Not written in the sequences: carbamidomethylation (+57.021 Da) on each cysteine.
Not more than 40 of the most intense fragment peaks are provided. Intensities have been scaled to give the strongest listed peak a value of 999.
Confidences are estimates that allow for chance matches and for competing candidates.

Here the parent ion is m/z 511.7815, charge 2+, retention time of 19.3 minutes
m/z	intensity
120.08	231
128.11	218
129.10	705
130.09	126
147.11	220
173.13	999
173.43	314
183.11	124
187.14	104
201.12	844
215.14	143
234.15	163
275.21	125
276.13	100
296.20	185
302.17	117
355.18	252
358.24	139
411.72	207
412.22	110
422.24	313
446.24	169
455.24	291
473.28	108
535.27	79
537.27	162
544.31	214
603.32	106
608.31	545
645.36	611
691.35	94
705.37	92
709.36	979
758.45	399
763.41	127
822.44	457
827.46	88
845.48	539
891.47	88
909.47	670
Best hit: ISLTADM[+15.9949]KK (0.99)
Chemical formula: C43H79N11O15S; Monoisotopic mass: 1021.5478 Da; Mass error: +0.6 ppm; Matched intensity: 84%; Backbone bonds with an ion: 8 of 8; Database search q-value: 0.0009; Source protein: 8-amino-7-oxononanoate synthase (bioF, D5RDM5); Organism: Fusobacterium nucleatum; Measured neutral mass: 1021.548 Da; Stretches of unproven order: none
Peak labels: 147.11 (y1) | 275.21 (y2) | 422.24 (y3) | 537.27 (y4) | 608.31 (y5) | 709.36 (y6) | 355.18 (y6 2+) | 822.44 (y7) | 411.72 (y7 2+) | 909.47 (y8) | 455.24 (y8 2+) | 201.12 (b2) | 129.10 (y1-H2O) | 130.09 (y1-NH3) | 358.24 (y3-CH4SO) | 473.28 (y4-CH4SO) | 544.31 (y5-CH4SO) | 645.36 (y6-CH4SO) | 691.35 (y6-H2O) | 758.45 (y7-CH4SO) | 845.48 (y8-CH4SO) | 891.47 (y8-H2O) | 183.11 (b2-H2O) | 296.20 (b3-H2O) | 173.13 (a2) | 187.14 (int. LT-CO) | 215.14 (int. LT) | 302.17 (int. SLT)

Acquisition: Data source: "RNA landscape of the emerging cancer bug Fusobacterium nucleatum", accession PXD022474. The origin of the sample is Fusobacterium nucleatum subsp. nucleatum ATCC 23726. The sample: strain: ATCC 23726. The enzyme used for digestion was trypsin. Acquisition: HCD on Orbitrap Fusion.